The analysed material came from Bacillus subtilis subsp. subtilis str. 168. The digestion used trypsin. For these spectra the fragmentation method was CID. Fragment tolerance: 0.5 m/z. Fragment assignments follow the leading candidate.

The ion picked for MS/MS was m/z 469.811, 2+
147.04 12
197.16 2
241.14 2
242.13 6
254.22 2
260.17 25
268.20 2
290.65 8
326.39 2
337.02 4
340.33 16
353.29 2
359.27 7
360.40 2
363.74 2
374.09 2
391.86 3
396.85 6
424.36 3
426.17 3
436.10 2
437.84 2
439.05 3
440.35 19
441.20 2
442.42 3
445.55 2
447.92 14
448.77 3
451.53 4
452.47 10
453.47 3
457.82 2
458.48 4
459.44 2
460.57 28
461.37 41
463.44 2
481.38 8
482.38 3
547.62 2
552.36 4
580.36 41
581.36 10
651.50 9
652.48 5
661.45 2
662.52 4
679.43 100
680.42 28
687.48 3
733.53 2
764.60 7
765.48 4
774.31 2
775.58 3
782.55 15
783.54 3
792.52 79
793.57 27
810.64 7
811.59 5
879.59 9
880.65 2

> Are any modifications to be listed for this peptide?
No reportable modification.

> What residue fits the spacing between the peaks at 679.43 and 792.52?
Subtraction gives 113.09, which matches the residue mass of leucine or isoleucine (L/I) (113.08).

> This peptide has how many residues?
The peptide is 8 residues long.

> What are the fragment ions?
y1 +K 147.04; y2 +L 260.17; y3 +V 359.27; y4 +V 458.48; y7 +PVQ 782.55; b2 +RP 254.22; b3 +V 353.29; b4 +Q 481.38; b5 +V 580.36; b6 +V 679.43; b6^2+ 340.33; b7 +L 792.52; y4-H2O 440.35; b6-H2O 661.45; b7-NH3 775.58; a5 552.36; a6 651.50; parent-H2O^2+ 460.57; y3 iso1 360.40; y4-H2O iso1 441.20; b4 iso1 482.38; b5 iso1 581.36; b6 iso1 680.42; y7 iso1 783.54; b7 iso1 793.57

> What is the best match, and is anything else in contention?
1. RPVQVVLK - 99%

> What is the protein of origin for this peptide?
Surfactin synthase subunit 3 (srfAC, Q08787), residues 77 to 84.

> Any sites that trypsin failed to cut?
No missed sites.

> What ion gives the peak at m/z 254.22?
m/z 254.22 is assigned as b2, that is, the first 2 residues (RP), charge 1+.

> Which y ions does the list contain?
y1, y2, y3, y4 and y7.